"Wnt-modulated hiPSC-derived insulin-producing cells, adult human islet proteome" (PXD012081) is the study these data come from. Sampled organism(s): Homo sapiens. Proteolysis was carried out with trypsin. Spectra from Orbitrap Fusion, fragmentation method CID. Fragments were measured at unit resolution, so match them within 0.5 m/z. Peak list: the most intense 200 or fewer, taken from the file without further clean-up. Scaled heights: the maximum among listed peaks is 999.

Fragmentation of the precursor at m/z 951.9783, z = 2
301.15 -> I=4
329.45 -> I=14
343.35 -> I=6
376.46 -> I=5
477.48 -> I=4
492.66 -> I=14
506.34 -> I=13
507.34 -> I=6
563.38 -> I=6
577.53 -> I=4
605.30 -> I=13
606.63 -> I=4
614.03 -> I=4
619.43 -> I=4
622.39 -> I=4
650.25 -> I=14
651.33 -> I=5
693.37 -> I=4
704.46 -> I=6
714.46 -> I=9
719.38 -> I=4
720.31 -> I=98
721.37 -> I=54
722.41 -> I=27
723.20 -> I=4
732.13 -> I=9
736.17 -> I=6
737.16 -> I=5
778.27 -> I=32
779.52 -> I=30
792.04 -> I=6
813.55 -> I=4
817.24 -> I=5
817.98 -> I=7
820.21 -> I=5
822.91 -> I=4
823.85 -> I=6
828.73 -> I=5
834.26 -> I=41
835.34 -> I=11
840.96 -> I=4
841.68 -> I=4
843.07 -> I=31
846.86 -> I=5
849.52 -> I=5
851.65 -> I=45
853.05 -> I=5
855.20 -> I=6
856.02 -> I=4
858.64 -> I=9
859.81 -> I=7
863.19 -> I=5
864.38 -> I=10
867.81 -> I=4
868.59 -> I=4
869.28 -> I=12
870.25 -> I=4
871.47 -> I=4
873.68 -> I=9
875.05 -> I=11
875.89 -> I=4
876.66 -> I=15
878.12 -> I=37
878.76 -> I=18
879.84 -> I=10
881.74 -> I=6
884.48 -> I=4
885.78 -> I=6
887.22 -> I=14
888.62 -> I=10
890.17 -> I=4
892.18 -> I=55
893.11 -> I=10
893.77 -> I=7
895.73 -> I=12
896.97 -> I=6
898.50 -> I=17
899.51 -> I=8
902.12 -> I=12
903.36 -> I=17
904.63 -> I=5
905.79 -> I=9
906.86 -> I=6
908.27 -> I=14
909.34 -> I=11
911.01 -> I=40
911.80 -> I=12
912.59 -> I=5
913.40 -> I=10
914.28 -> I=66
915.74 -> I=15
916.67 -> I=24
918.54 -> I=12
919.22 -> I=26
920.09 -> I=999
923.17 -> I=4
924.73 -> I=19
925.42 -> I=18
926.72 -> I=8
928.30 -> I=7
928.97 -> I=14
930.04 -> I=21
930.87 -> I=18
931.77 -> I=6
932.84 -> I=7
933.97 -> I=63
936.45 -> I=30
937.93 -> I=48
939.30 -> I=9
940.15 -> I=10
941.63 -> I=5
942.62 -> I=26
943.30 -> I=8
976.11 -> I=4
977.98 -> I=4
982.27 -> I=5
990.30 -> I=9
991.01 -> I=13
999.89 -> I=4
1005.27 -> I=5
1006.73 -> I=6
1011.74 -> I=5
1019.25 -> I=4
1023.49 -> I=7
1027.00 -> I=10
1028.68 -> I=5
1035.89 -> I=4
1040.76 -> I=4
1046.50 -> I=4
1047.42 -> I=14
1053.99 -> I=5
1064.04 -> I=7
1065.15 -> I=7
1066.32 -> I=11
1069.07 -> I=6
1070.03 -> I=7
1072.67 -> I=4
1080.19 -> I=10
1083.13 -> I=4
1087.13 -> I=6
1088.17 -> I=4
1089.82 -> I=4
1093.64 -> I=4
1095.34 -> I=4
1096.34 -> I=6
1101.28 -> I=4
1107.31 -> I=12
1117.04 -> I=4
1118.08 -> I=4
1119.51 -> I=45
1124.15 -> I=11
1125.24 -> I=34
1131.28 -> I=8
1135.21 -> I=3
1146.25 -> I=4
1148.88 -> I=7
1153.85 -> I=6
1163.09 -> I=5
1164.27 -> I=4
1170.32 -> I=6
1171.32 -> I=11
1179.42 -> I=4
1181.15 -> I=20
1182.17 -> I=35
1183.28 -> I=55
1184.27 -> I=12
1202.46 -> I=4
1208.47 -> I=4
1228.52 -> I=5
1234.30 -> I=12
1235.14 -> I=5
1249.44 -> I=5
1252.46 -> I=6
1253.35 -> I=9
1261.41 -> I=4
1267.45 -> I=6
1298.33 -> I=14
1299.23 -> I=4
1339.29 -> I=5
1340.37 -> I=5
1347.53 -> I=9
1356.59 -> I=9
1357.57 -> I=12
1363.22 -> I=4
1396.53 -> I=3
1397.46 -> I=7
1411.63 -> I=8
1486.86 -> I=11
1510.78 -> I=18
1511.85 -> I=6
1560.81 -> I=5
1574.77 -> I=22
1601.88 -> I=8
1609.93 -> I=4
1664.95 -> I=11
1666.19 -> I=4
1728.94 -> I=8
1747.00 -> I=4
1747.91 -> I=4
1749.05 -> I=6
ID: [TMT6plex]-VYLDNLPSASM[Oxidation]YER
How sure: probable
Theoretical neutral mass: 1901.9396 Da
Precursor error: +1.3 ppm
Share of listed intensity explained: 9%
Cleavages seen: 3 of 13
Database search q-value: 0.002
Protein: Peptidylprolyl isomerase domain and WD repeat-containing protein 1 (PPWD1, Q96BP3)
Organism: Homo sapiens
Neutral mass: 1901.942 Da
Order not shown by the fragments: Y2-D4, L6-R14
Matched peaks: 720.31 b4, 721.37 b4 iso1, 834.26 b5, 835.34 b5 iso1, 1183.28 y10, 1184.27 y10 iso1, 1574.77 y13